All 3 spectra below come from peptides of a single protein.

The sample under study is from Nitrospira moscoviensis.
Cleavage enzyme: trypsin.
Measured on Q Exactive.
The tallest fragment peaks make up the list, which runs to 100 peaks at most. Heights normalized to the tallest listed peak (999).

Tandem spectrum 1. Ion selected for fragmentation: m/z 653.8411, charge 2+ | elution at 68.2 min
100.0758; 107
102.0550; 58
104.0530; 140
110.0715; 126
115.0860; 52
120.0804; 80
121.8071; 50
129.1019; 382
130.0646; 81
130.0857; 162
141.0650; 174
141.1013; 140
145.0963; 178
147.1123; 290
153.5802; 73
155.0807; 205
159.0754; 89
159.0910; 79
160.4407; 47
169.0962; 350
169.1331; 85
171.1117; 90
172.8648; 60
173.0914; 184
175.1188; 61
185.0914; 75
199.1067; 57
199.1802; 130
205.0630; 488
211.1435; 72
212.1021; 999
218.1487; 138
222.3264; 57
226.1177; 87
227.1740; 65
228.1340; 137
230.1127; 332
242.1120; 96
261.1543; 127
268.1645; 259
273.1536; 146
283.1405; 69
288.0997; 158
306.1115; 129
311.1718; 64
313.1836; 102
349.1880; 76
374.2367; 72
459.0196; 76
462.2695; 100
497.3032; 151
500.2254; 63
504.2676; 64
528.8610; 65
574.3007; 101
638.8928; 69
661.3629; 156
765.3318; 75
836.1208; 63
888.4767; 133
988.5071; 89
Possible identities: {"M(ox)GTLNLAQLMAK": "99%"}
Assignments:
- y1, 147.11
- y2, 218.15
- y3, 349.19
- y4, 462.27
- y6, 661.36
- b2, 205.06
- b3, 306.11
- y1-H2O, 129.10
- y1-NH3, 130.09
- b2-CH4SO, 141.07
- b3-CH4SO, 242.11
- b3-H2O, 288.10
- internal-LAQ, 313.18
- imm(M), 104.05

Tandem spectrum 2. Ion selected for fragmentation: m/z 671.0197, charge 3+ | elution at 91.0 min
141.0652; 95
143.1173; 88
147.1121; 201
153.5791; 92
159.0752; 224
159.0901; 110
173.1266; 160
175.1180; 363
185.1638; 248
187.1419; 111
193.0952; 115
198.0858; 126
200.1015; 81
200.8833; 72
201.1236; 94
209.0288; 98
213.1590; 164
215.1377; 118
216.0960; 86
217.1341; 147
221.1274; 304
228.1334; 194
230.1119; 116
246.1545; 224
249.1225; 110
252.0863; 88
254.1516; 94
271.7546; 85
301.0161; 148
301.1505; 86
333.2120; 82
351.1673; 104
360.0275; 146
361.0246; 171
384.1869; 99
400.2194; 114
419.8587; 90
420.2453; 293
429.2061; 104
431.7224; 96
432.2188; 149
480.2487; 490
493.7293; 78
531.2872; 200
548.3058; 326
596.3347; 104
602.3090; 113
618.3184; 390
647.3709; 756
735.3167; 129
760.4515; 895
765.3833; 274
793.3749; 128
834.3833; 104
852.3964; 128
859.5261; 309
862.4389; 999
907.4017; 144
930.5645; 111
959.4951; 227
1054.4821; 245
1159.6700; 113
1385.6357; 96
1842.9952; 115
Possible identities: {"GTGYC(cam)TLVTGAAVLVQSSVK": "99%"}
Assignments:
- y1, 147.11
- y3, 333.21
- y4, 420.25
- y5, 548.31
- y6, 647.37
- y7, 760.45
- y8, 859.53
- y9, 930.56
- y12, 1159.67
- b2, 159.08
- b3, 216.10
- b8, 852.40
- y5-NH3, 531.29
- b2-H2O, 141.07
- b3-H2O, 198.09
- b7-H2O, 735.32
- b8-H2O, 834.38
- internal-GAA, 200.10
- internal-TGA, 230.11
- internal-TGAA, 301.15

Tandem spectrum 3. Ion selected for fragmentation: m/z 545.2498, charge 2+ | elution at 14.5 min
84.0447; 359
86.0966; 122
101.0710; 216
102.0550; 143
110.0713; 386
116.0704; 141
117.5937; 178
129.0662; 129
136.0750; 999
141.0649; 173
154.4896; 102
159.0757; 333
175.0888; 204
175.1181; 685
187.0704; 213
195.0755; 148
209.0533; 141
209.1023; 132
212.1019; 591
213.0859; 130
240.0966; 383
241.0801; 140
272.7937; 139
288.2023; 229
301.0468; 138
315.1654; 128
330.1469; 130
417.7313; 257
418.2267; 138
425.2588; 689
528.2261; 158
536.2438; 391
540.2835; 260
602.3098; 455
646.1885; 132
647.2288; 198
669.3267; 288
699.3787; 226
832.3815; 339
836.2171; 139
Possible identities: {"QEYEDHIR": "99%"}
Assignments:
- y1, 175.12
- y2, 288.20
- y3, 425.26
- y4, 540.28
- y5, 669.33
- y6, 832.38
- b2-H2O, 240.10
- b2-NH3, 241.08
- b5-H2O, 647.23
- a1, 101.07
- precursor-H2O++, 536.24
- imm(E-H2O), 84.04
- imm(L/I), 86.10
- imm(E), 102.06
- imm(H), 110.07
- imm(Y), 136.08

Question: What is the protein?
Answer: NADH-quinone oxidoreductase, subunit F (nuoF, A0A0K2GHL7).

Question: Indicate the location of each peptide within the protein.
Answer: MGTLNLAQLMAK (353-364), GTGYCTLVTGAAVLVQSSVK (387-406), QEYEDHIR (410-417).

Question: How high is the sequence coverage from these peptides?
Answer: Residues covered: 40; residues in the protein: 430; coverage: 9%.